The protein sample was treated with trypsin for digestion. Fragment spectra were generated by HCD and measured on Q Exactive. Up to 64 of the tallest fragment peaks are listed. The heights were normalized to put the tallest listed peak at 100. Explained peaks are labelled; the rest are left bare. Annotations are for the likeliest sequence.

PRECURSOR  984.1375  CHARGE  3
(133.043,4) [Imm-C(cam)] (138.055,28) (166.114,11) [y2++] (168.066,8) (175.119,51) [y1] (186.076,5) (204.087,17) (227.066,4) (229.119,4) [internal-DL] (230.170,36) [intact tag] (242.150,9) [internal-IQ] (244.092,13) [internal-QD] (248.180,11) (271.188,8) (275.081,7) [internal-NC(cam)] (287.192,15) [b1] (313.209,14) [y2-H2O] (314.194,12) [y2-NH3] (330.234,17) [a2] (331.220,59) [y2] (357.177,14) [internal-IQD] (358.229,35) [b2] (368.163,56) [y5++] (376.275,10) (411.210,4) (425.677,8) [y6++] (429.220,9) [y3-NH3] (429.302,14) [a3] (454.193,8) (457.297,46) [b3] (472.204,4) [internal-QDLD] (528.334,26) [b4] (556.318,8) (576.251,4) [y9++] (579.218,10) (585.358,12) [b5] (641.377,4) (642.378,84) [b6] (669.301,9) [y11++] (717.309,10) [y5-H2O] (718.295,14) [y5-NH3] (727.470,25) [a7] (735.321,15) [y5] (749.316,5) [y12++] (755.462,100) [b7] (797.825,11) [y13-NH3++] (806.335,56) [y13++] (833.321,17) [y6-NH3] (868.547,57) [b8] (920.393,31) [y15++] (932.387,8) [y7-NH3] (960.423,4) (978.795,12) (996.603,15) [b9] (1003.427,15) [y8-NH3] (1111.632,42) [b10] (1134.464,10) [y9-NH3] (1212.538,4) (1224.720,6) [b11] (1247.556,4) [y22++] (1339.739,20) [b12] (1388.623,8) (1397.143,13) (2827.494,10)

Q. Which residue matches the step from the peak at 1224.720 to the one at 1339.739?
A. Delta = 115.019; match: aspartate (D) (residue mass 115.027).

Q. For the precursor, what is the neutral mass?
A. 2949.391 Da, i.e. (m/z − 1.00728) × 3.

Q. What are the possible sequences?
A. {"(tmt)-GAVAGGLIQDLDNC(cam)SVMAVDC(cam)EDRR": 0.99}

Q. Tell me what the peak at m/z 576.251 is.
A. Ion y9++ is the peak at m/z 576.251: the last 9 residues (MAVDCEDRR), charge 2+.

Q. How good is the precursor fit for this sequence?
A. The m/z should be 984.1388 in theory, so the error is -1.3 ppm.

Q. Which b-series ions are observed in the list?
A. b1, b2, b3, b4, b5, b6, b7, b8, b9, b10, b11 and b12.

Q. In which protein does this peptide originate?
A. DCC-interacting protein 13-beta (APPL2, Q8NEU8), residues 315 to 339.